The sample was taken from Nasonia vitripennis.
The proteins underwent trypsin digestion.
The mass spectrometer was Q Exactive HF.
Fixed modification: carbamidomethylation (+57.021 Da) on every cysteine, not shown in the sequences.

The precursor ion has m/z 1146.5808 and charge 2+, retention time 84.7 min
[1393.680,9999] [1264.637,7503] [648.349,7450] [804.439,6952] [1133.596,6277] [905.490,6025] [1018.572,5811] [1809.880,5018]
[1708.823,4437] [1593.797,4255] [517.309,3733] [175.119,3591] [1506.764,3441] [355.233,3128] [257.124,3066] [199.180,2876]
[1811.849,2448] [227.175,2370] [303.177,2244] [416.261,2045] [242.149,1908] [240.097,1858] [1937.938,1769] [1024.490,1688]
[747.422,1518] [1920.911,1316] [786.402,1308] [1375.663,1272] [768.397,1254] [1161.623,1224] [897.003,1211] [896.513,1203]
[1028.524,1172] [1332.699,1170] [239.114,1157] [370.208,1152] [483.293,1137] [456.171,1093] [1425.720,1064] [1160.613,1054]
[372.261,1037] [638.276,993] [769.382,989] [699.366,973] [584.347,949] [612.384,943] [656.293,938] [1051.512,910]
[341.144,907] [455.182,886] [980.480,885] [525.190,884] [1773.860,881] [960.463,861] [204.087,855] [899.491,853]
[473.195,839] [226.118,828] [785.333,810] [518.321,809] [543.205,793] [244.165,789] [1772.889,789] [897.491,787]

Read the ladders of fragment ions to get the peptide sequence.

In neutral form, the 2+ precursor at m/z 1146.5808 has a mass of 2291.147 Da.

Here is the y series, read from the C-terminus and starting from water plus a proton (19.018):
y1 175.119: +156.101 = R
y2 303.177: +128.058 = Q
y3 416.261: +113.084 = L/I
y4 517.309: +101.048 = T
y5 648.349: +131.040 = M
y6 747.422: +99.073 = V
y7 804.439: +57.017 = G
y8 905.490: +101.051 = T
y9 1018.572: +113.082 = L/I
y10 1133.596: +115.024 = D
y11 1264.637: +131.041 = M
y12 1393.680: +129.043 = E
y13 1506.764: +113.084 = L/I
y14 1593.797: +87.033 = S
y15 1708.823: +115.026 = D
y16 1809.880: +101.057 = T
y17 1937.938: +128.058 = Q
From the last y ion to the whole peptide (MH+): 354.22 = residues not identified by this step

The b series goes from the N-terminus, and its starting value is a proton (1.007):
b2 227.175: +226.168 = a mass that would fit L/I + L/I
b3 355.233: +128.058 = Q
b4 483.293: +128.060 = Q
b6 699.366: +216.073 = a gap that could be D + T, or E + S
b7 786.402: +87.036 = S
b8 899.491: +113.089 = L/I
b9 1028.524: +129.033 = E

From these steps alone: [226.168]QQTDSLEMDLTGVMTLQR. Leu and Ile weigh the same, so both are written L.

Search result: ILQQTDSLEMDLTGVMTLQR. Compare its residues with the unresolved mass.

226.168 Da is IL, whose residues add up to 226.168.
Its calculated mass is 2291.150 Da, and the precursor gives 2291.147.

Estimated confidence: confident, 99%
Ion assignments: y1+ +R (175.119), y2+ +Q (303.177), y3+ +L (416.261), y4+ +T (517.309), y5+ +M (648.349), y6+ +V (747.422), y7+ +G (804.439), y8+ +T (905.490), y9+ +L (1018.572), y10+ +D (1133.596), y11+ +M (1264.637), y12+ +E (1393.680), y13+ +L (1506.764), y14+ +S (1593.797), y15+ +D (1708.823), y16+ +T (1809.880), y17+ +Q (1937.938), b2+ +IL (227.175), b3+ +Q (355.233), b4+ +Q (483.293), b6+ +TD (699.366), b7+ +S (786.402), b8+ +L (899.491), b9+ +E (1028.524), y12-H2O+ (1375.663), y17-NH3+ (1920.911), y17-H2O++ (960.463), y18-H2O++ (1024.490), a2+ (199.180), int LQ (242.149), int QQ (257.124), int LQQ (370.208), int QQTD (473.195)